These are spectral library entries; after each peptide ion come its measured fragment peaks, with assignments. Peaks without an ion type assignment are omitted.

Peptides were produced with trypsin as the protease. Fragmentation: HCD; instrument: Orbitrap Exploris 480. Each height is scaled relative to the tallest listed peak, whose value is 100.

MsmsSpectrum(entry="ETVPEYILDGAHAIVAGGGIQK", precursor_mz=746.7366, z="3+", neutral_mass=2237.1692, data=[(110.072,18,"H immonium"),(129.103,30,"y1-H2O"),(136.077,12,"Y immonium"),(199.108,11,"int. PE-CO"),(213.088,61,"b2-H2O"),(227.105,29,"int. PE"),(231.099,24,"b2"),(258.149,12,"y2-NH3"),(312.160,24,"b3-H2O"),(390.168,23,"int. PEY"),(559.331,13,"y6"),(589.839,12,"y13²⁺"),(630.361,13,"y7"),(637.016,66,"y19³⁺"),(703.898,20,"y15²⁺"),(729.424,23,"y8"),(760.434,18,"y16²⁺"),(841.970,43,"y17²⁺"),(842.474,58,"y17²⁺ M+1"),(906.495,21,"y18²⁺"),(913.557,10,"y10"),(946.002,17,"y19-H2O²⁺"),(955.015,100,"y19²⁺"),(1050.606,17,"y11"),(1178.688,15,"y13"),(1293.703,13,"y14")])
Confidence: 99%

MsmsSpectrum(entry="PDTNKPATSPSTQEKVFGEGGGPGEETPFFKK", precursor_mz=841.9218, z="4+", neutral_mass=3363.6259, data=[(120.082,15,"F immonium"),(129.103,48,"y1-H2O"),(130.087,13,"y1-NH3"),(147.114,28,"y1"),(185.093,15,"a2"),(213.088,18,"b2"),(270.148,13,"int. PAT"),(284.127,12,"int. PGE"),(333.705,12,"y5²⁺"),(422.279,11,"y3"),(428.181,16,"b4"),(556.276,37,"b5"),(581.296,21,"y10-H2O²⁺"),(590.306,100,"y10²⁺"),(618.820,19,"y11²⁺"),(666.397,66,"y5"),(675.841,14,"y13²⁺"),(729.348,21,"b22³⁺"),(767.450,25,"y6"),(768.860,17,"y15²⁺"),(818.407,21,"y23³⁺"),(825.428,11,"b8"),(833.409,28,"y16-H2O²⁺"),(837.671,51,"precursor-NH3⁴⁺"),(837.928,46,"precursor-NH3⁴⁺ M+1"),(894.445,15,"b9-H2O"),(896.497,35,"y7"),(912.435,20,"b9"),(914.961,17,"b17²⁺"),(937.130,48,"y27³⁺"),(1008.000,11,"b19²⁺"),(1008.503,27,"y8-NH3"),(1020.492,13,"y19²⁺"),(1065.023,28,"b21²⁺"),(1082.547,42,"y9"),(1084.547,27,"y20²⁺"),(1085.032,31,"b22-NH3²⁺"),(1089.879,14,"y31³⁺"),(1093.543,61,"b22²⁺"),(1179.599,33,"y10"),(1218.583,14,"y23-NH3²⁺"),(1227.087,18,"y23²⁺"),(1350.656,16,"y13")])
Confidence: 99%

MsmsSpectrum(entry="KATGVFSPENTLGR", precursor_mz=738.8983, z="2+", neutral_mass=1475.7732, data=[(101.108,9,"a1"),(175.120,7,"y1"),(182.129,6,"b2-H2O"),(183.113,8,"b2-NH3"),(200.141,22,"b2"),(240.137,10,"int. TGV-H2O"),(258.147,7,"int. TGV"),(301.189,10,"b3"),(329.184,11,"int. NTL"),(345.226,6,"y3"),(429.283,22,"a5"),(440.257,6,"b5-NH3"),(457.281,26,"b5"),(560.316,12,"y5"),(604.352,11,"b6"),(729.894,31,"precursor-H2O²⁺"),(730.386,49,"precursor-NH3²⁺"),(786.416,55,"y7"),(873.450,61,"y8"),(1020.519,100,"y9"),(1119.584,17,"y10"),(1176.610,37,"y11"),(1277.657,44,"y12"),(1348.689,31,"y13")])
Confidence: 99%

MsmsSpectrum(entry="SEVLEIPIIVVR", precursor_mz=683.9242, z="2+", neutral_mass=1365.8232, data=[(102.056,4,"E immonium"),(175.120,8,"y1"),(185.167,4,"int. VL-CO"),(189.088,8,"a2"),(213.162,5,"int. VL"),(215.140,3,"int. LE-CO"),(217.083,42,"b2"),(243.136,8,"int. LE"),(316.152,30,"b3"),(342.205,7,"int. EVL"),(348.743,3,"y6²⁺"),(429.237,8,"b4"),(486.339,3,"y4"),(530.282,4,"a5"),(540.270,5,"b5-H2O"),(558.282,12,"b5"),(679.461,3,"y6-NH3"),(696.482,100,"y6"),(809.565,29,"y7"),(938.607,48,"y8"),(1051.696,31,"y9"),(1150.776,5,"y10")])
Confidence: 99%

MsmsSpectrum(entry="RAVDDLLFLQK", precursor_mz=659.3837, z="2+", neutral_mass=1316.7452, data=[(101.071,21,"Q immonium"),(120.081,62,"F immonium"),(129.103,48,"y1-H2O"),(130.087,17,"y1-NH3"),(143.119,6,"int. AV-CO"),(147.114,37,"y1"),(171.115,6,"int. AV"),(233.166,7,"int. LF-CO"),(242.152,10,"int. LQ"),(257.163,23,"y2-H2O"),(258.146,37,"y2-NH3"),(261.161,6,"int. LF"),(275.172,28,"y2"),(388.258,23,"y3"),(392.223,6,"b7²⁺"),(442.244,21,"b4"),(535.328,12,"y4"),(557.272,30,"b5"),(650.871,31,"precursor-NH3²⁺"),(670.355,31,"b6"),(755.450,12,"a7"),(783.441,87,"b7"),(876.528,6,"y7"),(930.511,100,"b8"),(1015.599,30,"a9"),(1043.594,67,"b9"),(1143.648,10,"y10-H2O"),(1171.659,30,"b10")])
Confidence: 99%